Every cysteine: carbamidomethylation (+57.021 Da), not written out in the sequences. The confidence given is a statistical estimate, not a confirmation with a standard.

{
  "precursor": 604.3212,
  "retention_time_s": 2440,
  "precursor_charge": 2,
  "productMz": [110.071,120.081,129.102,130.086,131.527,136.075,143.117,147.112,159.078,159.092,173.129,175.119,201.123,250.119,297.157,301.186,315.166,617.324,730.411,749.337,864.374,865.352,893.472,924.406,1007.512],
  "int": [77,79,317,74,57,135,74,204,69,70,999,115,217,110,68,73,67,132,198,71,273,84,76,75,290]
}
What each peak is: 173.129 [a2], 129.102 [y1-H2O], 1007.512 [y9], 201.123 [b2], 147.112 [y1], 730.411 [y7], 136.075 [imm. Y], 617.324 [y6], 893.472 [y8], 130.086 [y1-NH3], 301.186 [y3], 159.078 [int(TG)], 297.157 [b3-H2O], 315.166 [b3]
Peptide: TVNYINTTGPK, very high, 99%
Formula: C53H86N14O18
Precursor error: +2.8 ppm
Intensity explained: 73%
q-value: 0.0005
Residues whose order the peaks leave open: T1-V2, N6-T8, G9-P10

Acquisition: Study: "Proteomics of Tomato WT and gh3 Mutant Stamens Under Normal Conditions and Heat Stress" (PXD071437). This sample is of Solanum lycopersicum origin. Conditions of this sample: strain: Micro-Tom; material: stamens from 10 mm floral buds. Proteins were cut into peptides with trypsin. The instrument was Q Exactive.